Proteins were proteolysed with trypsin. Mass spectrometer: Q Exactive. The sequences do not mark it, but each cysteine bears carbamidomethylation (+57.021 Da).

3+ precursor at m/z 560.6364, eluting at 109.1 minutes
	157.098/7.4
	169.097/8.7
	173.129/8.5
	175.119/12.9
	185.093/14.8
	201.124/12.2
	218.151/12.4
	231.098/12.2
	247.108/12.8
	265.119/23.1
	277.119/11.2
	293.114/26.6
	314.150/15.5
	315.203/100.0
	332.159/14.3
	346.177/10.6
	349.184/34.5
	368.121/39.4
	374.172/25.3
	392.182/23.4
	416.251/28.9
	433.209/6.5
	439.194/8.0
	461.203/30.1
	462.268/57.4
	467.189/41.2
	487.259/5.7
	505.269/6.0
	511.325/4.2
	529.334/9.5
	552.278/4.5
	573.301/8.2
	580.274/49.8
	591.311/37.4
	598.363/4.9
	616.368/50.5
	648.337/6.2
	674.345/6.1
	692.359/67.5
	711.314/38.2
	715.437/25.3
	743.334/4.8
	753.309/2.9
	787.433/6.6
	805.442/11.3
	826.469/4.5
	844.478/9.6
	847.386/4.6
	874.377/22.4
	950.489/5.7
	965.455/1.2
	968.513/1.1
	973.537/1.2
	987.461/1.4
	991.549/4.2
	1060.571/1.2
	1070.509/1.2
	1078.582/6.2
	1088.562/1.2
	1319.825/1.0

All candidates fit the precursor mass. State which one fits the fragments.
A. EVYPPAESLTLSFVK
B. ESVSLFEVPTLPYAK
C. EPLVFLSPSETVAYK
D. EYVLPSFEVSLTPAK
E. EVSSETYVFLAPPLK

It is D, EYVLPSFEVSLTPAK. Count the b and y ions that match: 1 for A, 1 for B, 0 for C, 13 for D and 0 for E.

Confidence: 0.99
Peaks accounted for:
201.124 y2-NH3
218.151 y2
265.119 a2
293.114 b2
314.150 int(PSF-H2O)
315.203 y3
332.159 int(PSF)
374.172 b3-H2O
392.182 b3
416.251 y4
461.203 int(PSFE)
487.259 b4-H2O
505.269 b4
511.325 y5-H2O
529.334 y5
598.363 y6-H2O
616.368 y6
715.437 y7
826.469 y8-H2O
844.478 y8
965.455 b8
973.537 y9-H2O
991.549 y9
1060.571 y10-H2O
1078.582 y10
Likely co-fragmented peptide: DDHVLMYLTELSSR [z=3] - y1 175.119, y3 349.184, b3 368.121, y4 462.268, b4 467.189, b5 580.274, y5 591.311, y6 692.359, b6 711.314, y7 805.442, b7 874.377, y8 968.513, b8 987.461